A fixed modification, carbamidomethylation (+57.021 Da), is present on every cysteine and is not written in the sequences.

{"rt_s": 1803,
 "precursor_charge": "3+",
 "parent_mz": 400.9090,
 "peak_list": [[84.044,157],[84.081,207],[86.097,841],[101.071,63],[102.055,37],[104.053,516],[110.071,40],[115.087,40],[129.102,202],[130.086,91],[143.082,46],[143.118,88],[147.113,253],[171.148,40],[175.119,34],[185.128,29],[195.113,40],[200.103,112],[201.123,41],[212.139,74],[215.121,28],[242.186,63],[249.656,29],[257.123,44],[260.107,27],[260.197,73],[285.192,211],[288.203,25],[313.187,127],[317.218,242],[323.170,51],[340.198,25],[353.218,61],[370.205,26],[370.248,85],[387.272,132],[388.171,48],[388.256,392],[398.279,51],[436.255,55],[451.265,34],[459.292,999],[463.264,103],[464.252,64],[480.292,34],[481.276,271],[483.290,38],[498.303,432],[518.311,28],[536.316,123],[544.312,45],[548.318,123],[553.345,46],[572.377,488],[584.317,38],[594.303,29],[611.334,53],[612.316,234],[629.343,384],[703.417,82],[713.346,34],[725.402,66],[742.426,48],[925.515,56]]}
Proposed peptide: KLQQMLAAGIK, 0.99
Mods: none; Formula: C53H97N15O14S; Matched intensity: 79%; Bonds covered: 9 of 10; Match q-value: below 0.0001; Organism: Sordaria macrospora; Stretches of unproven order: K1-L2
Ion assignments: 84.04 immonium Q-NH3 | 84.08 immonium K-NH3 | 86.10 immonium L/I | 101.07 immonium Q | 104.05 immonium M | 115.09 int(AA-CO) | 129.10 y1-H2O | 130.09 y1-NH3 | 143.08 int(AA) | 147.11 y1 | 185.13 int(LA) | 200.10 int(AAG) | 242.19 b2 | 249.66 b4++ | 257.12 int(QQ) | 260.11 int(QM) | 260.20 y2 | 313.19 int(LAAG) | 317.22 y3 | 353.22 b3-NH3 | 370.25 b3 | 388.26 y4 | 459.29 y5 | 480.29 b4-H2O | 481.28 b4-NH3 | 498.30 b4 | 572.38 y6 | 611.33 b5-H2O | 612.32 b5-NH3 | 629.34 b5 | 703.42 y7 | 725.40 b6-NH3 | 742.43 b6

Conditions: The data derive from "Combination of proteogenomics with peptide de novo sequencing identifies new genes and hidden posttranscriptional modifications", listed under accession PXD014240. Sample origin: Sordaria macrospora. The proteins were cleaved with trypsin.